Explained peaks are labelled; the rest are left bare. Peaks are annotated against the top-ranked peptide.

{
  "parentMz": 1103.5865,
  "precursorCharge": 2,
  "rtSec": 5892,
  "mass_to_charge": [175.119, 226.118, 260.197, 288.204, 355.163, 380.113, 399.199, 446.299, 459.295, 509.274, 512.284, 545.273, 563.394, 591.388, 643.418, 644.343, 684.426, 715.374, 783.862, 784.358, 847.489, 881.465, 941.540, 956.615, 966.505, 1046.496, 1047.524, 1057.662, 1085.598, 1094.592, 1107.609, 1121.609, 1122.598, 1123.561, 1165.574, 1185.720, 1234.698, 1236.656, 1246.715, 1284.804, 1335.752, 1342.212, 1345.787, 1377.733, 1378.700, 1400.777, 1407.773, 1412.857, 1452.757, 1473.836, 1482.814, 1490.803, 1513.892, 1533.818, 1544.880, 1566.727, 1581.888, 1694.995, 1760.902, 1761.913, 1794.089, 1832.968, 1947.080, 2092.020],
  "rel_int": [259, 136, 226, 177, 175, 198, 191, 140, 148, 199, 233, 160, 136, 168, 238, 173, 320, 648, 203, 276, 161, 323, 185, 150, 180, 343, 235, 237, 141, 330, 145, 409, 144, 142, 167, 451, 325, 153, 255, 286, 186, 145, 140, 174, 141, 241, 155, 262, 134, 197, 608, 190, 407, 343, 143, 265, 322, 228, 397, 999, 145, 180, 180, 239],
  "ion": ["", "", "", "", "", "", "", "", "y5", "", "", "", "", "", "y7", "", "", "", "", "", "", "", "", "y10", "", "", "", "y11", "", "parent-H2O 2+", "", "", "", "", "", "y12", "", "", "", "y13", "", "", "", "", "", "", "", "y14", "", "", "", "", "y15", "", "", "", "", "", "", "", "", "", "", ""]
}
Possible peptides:
1. FENGNMTQVQTTLVALAGLAK, 90%
Chemical formula: C96H160N26O31S | Mass error: +5.5 ppm | Organism: Homo sapiens | Cleavage: one end was not made by the enzyme | Order taken from the database: F1-M6, T12-V14, A15-L16, A17-K21

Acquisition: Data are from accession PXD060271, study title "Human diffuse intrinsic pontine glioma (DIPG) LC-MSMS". Species of origin: Homo sapiens. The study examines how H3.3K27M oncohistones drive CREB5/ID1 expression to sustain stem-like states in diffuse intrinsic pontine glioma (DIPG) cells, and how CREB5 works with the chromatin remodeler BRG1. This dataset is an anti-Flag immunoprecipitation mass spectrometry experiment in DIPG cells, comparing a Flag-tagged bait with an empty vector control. Protease used: trypsin. Acquisition details: instrument Q Exactive HF, fragmentation HCD.